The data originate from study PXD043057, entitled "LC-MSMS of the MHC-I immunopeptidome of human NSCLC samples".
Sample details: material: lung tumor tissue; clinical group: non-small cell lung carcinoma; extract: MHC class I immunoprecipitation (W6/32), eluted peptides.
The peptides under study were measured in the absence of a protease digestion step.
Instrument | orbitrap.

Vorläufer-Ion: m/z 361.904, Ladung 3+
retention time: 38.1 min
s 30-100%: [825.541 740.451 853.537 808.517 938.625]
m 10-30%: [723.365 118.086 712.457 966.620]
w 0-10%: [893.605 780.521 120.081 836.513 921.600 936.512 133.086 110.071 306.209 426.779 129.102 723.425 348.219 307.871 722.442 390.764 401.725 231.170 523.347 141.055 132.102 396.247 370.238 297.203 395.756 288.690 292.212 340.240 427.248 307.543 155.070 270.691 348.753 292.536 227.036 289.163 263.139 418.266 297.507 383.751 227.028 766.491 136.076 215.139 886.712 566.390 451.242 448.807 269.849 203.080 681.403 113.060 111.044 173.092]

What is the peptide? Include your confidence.
RRVKAELLV [99%]

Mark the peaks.
118.086 y1, 231.170 y2, 270.691 b4^2, 297.203 b5-18^2, 306.209 b5^2, 418.266 b7-18^2, 523.347 b4-17, 712.457 a6, 722.442 b6-18, 723.425 b6-17, 740.451 b6, 825.541 a7, 836.513 b7-17, 853.537 b7, 938.625 a8, 966.620 b8